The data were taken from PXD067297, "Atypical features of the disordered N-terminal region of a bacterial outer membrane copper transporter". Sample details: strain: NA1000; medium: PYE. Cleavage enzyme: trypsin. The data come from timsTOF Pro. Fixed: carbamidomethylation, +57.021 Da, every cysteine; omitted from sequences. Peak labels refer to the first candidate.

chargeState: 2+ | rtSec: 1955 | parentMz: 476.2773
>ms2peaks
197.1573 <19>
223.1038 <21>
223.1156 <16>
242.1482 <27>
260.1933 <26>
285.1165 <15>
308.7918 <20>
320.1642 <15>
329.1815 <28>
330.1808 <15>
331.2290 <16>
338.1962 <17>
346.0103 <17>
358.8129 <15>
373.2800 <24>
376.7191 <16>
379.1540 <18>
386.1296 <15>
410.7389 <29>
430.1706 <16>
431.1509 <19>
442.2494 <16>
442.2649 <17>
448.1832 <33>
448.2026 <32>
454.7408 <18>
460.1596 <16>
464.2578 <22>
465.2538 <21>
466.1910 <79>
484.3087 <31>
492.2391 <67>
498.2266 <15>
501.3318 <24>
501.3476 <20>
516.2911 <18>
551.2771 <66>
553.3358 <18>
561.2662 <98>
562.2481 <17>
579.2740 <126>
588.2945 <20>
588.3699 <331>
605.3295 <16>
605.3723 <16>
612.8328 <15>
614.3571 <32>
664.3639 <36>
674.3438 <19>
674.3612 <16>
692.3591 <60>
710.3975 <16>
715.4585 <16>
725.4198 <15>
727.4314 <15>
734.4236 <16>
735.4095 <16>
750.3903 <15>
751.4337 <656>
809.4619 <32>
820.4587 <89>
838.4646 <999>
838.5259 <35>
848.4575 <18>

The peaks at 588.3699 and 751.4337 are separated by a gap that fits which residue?
They sit 163.0638 apart, and that matches tyrosine (Y) (residue mass 163.0633).

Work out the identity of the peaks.
  260.19 y2+
  373.28 y3+
  588.37 y5+
  751.43 y6+
  838.46 y7+
  579.27 b5+
  692.36 b6+
  484.31 y4-NH3+
  820.46 y7-H2O+
  561.27 b5-H2O+
  562.25 b5-NH3+
  674.34 b6-H2O+
  551.28 a5+
  664.36 a6+
  242.15 int QL
  329.18 int SQL
  442.26 int SQLL
  466.19 int SYSQ

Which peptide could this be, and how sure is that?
{"ISYSQLLK": "confident, 99%"}

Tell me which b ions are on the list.
b5 and b6.

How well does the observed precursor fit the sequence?
Theoretical m/z = 476.2791, thus error = -3.8 ppm.

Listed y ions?
y2, y3, y5, y6 and y7.

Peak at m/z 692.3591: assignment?
m/z: 692.3591 | Ion: b6+ | Description: the first 6 residues (ISYSQL), charge 1+